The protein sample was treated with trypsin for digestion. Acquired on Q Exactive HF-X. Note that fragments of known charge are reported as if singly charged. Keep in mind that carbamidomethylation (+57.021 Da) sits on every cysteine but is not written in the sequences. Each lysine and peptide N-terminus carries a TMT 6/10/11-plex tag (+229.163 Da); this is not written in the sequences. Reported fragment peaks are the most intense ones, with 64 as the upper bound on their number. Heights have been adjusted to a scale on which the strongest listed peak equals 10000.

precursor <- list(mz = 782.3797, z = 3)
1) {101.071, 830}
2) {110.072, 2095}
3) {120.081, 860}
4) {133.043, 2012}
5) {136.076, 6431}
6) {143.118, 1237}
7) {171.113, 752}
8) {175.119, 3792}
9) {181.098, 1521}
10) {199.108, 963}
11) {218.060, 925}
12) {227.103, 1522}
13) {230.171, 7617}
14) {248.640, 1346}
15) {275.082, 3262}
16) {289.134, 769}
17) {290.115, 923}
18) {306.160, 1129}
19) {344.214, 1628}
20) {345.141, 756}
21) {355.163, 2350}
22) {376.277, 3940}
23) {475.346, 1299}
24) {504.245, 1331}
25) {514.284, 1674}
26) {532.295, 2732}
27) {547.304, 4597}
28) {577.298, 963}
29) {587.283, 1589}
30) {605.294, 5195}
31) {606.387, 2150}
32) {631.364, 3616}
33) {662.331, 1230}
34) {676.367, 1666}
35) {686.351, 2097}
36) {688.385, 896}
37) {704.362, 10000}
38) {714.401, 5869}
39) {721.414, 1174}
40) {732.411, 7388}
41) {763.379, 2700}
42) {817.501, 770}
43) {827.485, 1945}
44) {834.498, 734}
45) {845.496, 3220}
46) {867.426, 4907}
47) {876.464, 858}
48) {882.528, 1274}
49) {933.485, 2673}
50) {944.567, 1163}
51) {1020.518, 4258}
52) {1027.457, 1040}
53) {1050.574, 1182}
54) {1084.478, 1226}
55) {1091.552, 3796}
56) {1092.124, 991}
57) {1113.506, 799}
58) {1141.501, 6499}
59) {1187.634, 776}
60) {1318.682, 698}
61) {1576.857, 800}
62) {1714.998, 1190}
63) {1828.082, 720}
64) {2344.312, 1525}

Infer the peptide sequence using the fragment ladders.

The 3+ precursor ion, m/z 782.3797, has neutral mass 2344.117 Da.

Reading from the C-terminal end, the y series starts at water plus a proton (19.018):
y1 175.119: +156.101 = R
y2 306.160: +131.041 = M
y4 547.304: +241.144 = possibly L/I + Q (order not shown)
y5 662.331: +115.027 = D
y6 763.379: +101.048 = T
y7 876.464: +113.085 = L/I
y8 933.485: +57.021 = G
y9 1020.518: +87.033 = S
y10 1091.552: +71.034 = A
y 1318.682: +227.130 = possibly A + R, or L/I + N, or Q + V (order not shown)
Last y ion to whole peptide (MH+): 1026.44 = an open gap

Here is the b series, read from the N-terminus and starting from a proton (1.007):
b1 344.214: +343.207 = N with the terminal +229.16
b2 504.245: +160.031 = C(+57.02)
b3 605.294: +101.049 = T
b4 704.362: +99.068 = V
b5 867.426: +163.064 = Y
b6 1027.457: +160.031 = C(+57.02)
b7 1084.478: +57.021 = G
b8 1141.501: +57.023 = G

From b 1141.501, y 1091.552 and the neutral mass: 113.08 = L/I

Together the steps give NCTVYCGGLASGLTD[241.144 Da]MR, with each open stretch written as its mass. Read L as L or I.

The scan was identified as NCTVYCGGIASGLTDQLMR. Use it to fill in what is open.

Gap 241.144 -> QL (241.143)
The peptide's calculated mass is 2344.118 Da.

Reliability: very high
Matched peaks:
mz,ion
101.07,Q immonium
133.04,C(cam) immonium
136.08,Y immonium
143.12,GI-CO internal
171.11,GI internal
175.12,y1
218.06,CG internal
230.17,whole tag
275.08,CGG internal
289.13,y2-NH3
306.16,y2
344.21,b1
345.14,TDQ internal
504.25,b2
547.30,y4
577.30,a3
587.28,b3-H2O
605.29,b3
662.33,y5
676.37,a4
686.35,b4-H2O
704.36,b4
763.38,y6
867.43,b5
876.46,y7
933.49,y8
1020.52,y9
1027.46,b6
1084.48,b7
1091.55,y10
1113.51,a8
1141.50,b8
1318.68,y13